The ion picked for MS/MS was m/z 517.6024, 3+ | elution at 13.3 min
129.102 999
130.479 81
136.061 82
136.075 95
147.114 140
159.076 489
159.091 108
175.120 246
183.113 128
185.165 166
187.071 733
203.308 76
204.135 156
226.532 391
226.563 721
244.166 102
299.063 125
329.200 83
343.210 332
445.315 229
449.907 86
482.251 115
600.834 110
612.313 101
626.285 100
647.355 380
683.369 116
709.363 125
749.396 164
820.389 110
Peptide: DAAPRDPNGPDLKGK, probability 0.99
Modified residues: none; Monoisotopic mass: 1549.7849 Da; Precursor error: +0.3 ppm; Intensity explained: 48%; Observed mass: 1549.785 Da; Order taken from the database: D1-A2, P4-D6, P7-G9, P10-D11, L12-K13
Fragment assignments: 129.102 -> y1-H2O; 187.071 -> b2; 159.076 -> a2; 647.355 -> y12++; 445.315 -> y4; 204.135 -> y2; 147.114 -> y1; 626.285 -> b6; 329.200 -> y6++

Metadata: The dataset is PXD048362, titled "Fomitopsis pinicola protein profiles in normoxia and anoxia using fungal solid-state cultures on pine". In terms of species, the sample is from Fomitopsis pinicola. The enzyme used for digestion was trypsin. Instrument of acquisition: Orbitrap Exploris 480.